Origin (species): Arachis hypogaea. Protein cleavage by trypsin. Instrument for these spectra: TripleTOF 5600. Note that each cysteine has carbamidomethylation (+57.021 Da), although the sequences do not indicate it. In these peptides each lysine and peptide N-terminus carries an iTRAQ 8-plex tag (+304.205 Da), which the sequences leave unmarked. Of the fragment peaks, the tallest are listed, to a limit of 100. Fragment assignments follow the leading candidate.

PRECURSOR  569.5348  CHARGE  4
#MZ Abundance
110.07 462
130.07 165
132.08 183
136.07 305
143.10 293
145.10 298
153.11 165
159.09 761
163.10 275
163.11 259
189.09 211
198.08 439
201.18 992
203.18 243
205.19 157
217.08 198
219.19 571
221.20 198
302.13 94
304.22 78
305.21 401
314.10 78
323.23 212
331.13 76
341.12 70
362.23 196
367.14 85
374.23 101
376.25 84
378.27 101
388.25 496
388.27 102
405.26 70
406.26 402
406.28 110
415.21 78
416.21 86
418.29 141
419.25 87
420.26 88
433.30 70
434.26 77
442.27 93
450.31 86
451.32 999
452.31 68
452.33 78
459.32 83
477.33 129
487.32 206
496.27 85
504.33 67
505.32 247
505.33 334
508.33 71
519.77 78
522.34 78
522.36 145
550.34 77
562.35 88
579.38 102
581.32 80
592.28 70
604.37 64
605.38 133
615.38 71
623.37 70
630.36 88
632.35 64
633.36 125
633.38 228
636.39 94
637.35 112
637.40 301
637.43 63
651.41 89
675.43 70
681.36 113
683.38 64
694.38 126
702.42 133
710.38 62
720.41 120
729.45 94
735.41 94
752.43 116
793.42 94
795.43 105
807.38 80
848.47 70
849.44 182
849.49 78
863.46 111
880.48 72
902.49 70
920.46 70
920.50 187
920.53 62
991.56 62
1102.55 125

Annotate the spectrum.
* 451.32 = y1
* 637.40 = y2
* 752.43 = y3
* 880.48 = y4
* 406.26 = b1
* 505.33 = b2
* 633.38 = b3
* 720.41 = b4
* 920.50 = b6
* 863.46 = y4-NH3
* 487.32 = b2-H2O
* 615.38 = b3-H2O
* 702.42 = b4-H2O
* 902.49 = b6-H2O
* 378.27 = a1
* 477.33 = a2
* 605.38 = a3
* 331.13 = internal-SQD
* 159.09 = imm W

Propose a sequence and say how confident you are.
TVQSEAVDSSSQDWK
ID confidence: 99%

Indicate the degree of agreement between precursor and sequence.
Error -21.4 ppm vs. calculated m/z 569.5470.